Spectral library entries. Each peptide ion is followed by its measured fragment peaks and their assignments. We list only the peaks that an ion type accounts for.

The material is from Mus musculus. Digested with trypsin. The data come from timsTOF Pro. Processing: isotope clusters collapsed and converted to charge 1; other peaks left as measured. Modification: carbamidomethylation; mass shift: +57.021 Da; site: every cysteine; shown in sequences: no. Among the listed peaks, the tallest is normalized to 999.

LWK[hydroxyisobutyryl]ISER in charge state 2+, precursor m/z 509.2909
272.176 | 27 = a2
300.173 | 51 = b2
391.192 | 97 = y3
486.310 | 21 = a3
504.279 | 447 = y4
514.303 | 207 = b3
718.408 | 999 = y5
904.490 | 396 = y6
1017.574 | 761 = p
Match confidence: 90%